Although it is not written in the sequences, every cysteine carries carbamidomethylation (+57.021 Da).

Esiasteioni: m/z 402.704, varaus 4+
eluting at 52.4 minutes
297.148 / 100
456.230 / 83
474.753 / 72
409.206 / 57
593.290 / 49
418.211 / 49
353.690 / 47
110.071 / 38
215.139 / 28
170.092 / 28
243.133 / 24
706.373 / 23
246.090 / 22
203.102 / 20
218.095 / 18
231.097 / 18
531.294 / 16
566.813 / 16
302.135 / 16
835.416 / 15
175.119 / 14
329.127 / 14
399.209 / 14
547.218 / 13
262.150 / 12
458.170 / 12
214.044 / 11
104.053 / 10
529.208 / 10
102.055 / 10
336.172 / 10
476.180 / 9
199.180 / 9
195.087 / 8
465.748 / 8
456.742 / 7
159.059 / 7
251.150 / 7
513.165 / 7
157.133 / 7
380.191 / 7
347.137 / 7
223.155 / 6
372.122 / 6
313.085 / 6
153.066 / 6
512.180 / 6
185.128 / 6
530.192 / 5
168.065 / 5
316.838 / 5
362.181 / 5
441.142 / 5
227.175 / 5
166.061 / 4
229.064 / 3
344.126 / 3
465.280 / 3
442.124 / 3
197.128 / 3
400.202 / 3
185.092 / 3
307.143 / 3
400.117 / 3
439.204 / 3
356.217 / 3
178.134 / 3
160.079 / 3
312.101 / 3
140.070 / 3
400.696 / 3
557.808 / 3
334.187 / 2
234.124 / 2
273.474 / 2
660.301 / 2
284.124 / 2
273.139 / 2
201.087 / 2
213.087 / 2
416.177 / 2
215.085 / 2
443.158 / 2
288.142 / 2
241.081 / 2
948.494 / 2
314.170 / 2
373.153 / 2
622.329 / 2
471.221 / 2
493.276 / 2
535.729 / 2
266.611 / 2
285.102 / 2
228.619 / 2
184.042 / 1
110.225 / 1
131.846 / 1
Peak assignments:
102.055	imm(E)
104.053	imm(M)
110.071	imm(H)
157.133	int. AL-CO
175.119	y1
185.128	int. AL
195.087	int. HG
199.180	int. LL-CO
201.087	int. EA
203.102	int. TE-CO
213.087	int. TE-H2O
215.139	int. LE-CO
218.095	a2
223.155	int. LH-CO
227.175	int. LL
228.619	y4 2+
229.064	b2-NH3
231.097	int. TE
243.133	int. LE
246.090	b2
251.150	int. LH
262.150	y2
284.124	int. TEA-H2O
288.142	y5-H2O 2+
297.148	y5 2+
302.135	int. TEA
314.170	int. EAL
316.838	y8 3+
329.127	b3-H2O
347.137	b3
353.690	y6 2+
356.217	int. LLE
362.181	int. ELH-H2O
380.191	int. ELH
399.209	y3
409.206	y7-H2O 2+
418.211	y7 2+
439.204	y4-NH3
456.230	y4
458.170	b4-H2O
465.748	y8-H2O 2+
474.753	y8 2+
476.180	b4
493.276	int. LELH
529.208	b5-H2O
530.192	b5-NH3
531.294	y9 2+
547.218	b5
557.808	y10-H2O 2+
566.813	y10 2+
593.290	y5
622.329	y11-H2O 2+
660.301	b6
706.373	y6
835.416	y7
948.494	y8
Shortlist:
1. NMTEALLELHGHSR - 99%
PTMs: none
Elemental formula: C67H110N22O22S
Share of listed intensity explained: 84%
Bond coverage: 12 of 13
Protein: Coronin-2B (Coro2b, Q8BH44)
Protein's organism: Mus musculus
Residues the ladder does not order: N1-M2

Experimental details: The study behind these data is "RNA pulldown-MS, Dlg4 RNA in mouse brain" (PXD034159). Organism(s): Mus musculus. Sample details: material: brain lysate; extract: RNA pulldown eluate (biotin elution). Digestion was done with trypsin. Spectra were acquired on Q Exactive HF.